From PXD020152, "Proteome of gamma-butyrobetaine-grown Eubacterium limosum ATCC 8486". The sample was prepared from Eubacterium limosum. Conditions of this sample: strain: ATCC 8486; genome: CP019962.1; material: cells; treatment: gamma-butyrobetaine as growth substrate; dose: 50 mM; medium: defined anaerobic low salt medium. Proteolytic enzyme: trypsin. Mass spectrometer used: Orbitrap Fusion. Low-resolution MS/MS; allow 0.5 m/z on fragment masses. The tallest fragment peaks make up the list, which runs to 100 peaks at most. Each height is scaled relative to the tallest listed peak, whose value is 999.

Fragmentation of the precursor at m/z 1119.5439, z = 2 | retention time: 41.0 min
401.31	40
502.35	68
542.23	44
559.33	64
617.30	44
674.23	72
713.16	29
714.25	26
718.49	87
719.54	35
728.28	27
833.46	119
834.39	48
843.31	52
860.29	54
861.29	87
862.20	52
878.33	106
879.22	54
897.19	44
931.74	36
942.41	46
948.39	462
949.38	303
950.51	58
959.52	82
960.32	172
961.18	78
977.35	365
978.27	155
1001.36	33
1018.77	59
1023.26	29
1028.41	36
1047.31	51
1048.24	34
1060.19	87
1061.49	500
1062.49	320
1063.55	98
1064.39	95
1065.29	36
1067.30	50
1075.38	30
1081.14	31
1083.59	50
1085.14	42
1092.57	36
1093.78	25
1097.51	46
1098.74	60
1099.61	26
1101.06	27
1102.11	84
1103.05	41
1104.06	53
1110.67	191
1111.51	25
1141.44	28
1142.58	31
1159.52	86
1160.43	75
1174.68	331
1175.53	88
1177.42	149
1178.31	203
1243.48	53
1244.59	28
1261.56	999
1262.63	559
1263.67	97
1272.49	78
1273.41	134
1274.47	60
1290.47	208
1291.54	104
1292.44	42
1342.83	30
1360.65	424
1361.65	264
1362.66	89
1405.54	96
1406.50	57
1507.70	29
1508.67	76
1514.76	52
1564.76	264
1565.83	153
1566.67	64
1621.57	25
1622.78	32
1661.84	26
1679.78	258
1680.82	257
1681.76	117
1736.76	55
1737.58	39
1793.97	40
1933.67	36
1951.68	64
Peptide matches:
  SDENIN(deam)GFVSLLDDTDTIIR (confidence 98%)
Elemental formula: C95H152N24O38; Calculated monoisotopic mass: 2237.0699 Da; Error: +1.5 ppm; Explained intensity: 75%; Bonds covered: 13 of 19; From protein: Tryptophan--tRNA ligase (trpS, A0AAC9W2Z0); Location: 202-221
Annotated peaks:
1261.56,y11
1262.63,y11 iso1
1061.49,y9
948.39,y8
1360.65,y12
977.35,b9
1174.68,y10
1062.49,y9 iso1
949.38,y8 iso1
1361.65,y12 iso1
1564.76,y14
1679.78,y15
1680.82,y15 iso1
1290.47,b12
1110.67,p-18^2
960.32,b9-17
978.27,b9 iso1
1565.83,y14 iso1
1177.42,b11
833.46,y7
878.33,b8
1291.54,b12 iso1
1405.54,b13
1064.39,b10
1175.53,y10 iso1
861.29,b8-17
718.49,y6
1159.52,b11-18
961.18,b9-17 iso1
1272.49,b12-18
674.23,b6
502.35,y4
1406.50,b13 iso1
1736.76,b16
860.29,b8-18
879.22,b8 iso1
862.20,b8-17 iso1
1047.31,b10-17
834.39,y7 iso1
617.30,y5
542.23,b5-17
401.31,y3
1737.58,b16 iso1
1065.29,b10 iso1
719.54,y6 iso1
1048.24,b10-17 iso1
713.16,b7-18
1507.70,y13
1661.84,y15-18
1621.57,b15